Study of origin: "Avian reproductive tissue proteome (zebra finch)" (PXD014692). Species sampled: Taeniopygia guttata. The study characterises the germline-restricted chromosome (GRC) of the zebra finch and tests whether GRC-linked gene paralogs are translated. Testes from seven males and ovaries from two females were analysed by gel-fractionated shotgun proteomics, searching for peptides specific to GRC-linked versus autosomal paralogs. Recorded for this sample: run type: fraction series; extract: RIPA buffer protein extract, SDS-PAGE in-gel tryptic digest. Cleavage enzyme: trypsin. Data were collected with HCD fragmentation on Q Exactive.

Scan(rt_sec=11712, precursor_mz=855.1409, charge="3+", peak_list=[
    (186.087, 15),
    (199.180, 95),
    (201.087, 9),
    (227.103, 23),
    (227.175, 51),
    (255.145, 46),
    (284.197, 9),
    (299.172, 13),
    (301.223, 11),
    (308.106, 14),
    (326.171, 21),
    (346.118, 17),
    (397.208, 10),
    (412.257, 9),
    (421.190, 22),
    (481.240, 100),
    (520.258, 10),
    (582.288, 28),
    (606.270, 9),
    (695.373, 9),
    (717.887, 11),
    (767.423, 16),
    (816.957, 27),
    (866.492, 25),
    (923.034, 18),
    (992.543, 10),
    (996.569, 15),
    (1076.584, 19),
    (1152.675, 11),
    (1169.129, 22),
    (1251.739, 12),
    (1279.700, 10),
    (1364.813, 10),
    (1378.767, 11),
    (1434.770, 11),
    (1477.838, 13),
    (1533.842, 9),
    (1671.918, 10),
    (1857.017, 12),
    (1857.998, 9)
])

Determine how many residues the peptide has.
Residues: 23.

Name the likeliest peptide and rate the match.
LLGQC(+57.02)FLVVVATRNPSLLTPEVH (99%)

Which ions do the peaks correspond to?
y2 at 255.145; y4 at 481.240; y5 at 582.288; y6 at 695.373; y9 at 992.543; y13 at 1434.770; y13++ at 717.887; y14 at 1533.842; y14++ at 767.423; y15++ at 816.957; y16++ at 866.492; y17++ at 923.034; y18++ at 996.569; y19++ at 1076.584; y21++ at 1169.129; b2 at 227.175; b3 at 284.197; b4 at 412.257; a2 at 199.180; internal GQ at 186.087; internal PE at 227.103; internal LGQ at 299.172; internal C(+57.02)F at 308.106; internal PEV at 326.171; internal GQC(+57.02) at 346.118; internal C(+57.02)FL at 421.190; internal C(+57.02)FLV at 520.258

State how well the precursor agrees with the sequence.
Taking 855.1403 as the calculated m/z, the error equals +0.6 ppm.

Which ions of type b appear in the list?
b2, b3 and b4.

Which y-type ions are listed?
y2, y4, y5, y6, y9, y13, y14, y15, y16, y17, y18, y19 and y21.